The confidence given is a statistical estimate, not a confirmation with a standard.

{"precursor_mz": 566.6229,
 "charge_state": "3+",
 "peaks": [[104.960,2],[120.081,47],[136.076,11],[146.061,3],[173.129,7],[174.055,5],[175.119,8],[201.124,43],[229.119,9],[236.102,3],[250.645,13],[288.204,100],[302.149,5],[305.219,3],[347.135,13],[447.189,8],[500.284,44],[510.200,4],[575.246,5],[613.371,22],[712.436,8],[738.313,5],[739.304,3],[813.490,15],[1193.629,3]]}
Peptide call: DIW(+31.99)QYFTVLPDIR
Estimated confidence: highly likely, 90%
Calculated monoisotopic mass: 1696.8461 Da
Mass error: +0.5 ppm
Share of listed intensity explained: 91%
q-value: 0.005
Observed mass: 1696.847 Da
Fragment annotation:
288.204: y(2)
120.081: immonium F
500.284: y(4)
201.124: a(2)
613.371: y(5)
813.490: y(7)
347.135: int W(+31.99)Q
250.645: y(4)²⁺
136.076: immonium Y
229.119: b(2)
447.189: b(3)
175.119: y(1)
712.436: y(6)
575.246: b(4)
738.313: b(5)
510.200: int W(+31.99)QY

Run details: The sample was taken from Bacillus subtilis subsp. subtilis str. 168. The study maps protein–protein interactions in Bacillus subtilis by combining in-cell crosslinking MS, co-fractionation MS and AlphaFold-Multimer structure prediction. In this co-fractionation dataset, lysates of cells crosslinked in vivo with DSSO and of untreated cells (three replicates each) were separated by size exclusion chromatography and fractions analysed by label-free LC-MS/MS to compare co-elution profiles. Digestion was done with trypsin. Data were collected on Q Exactive.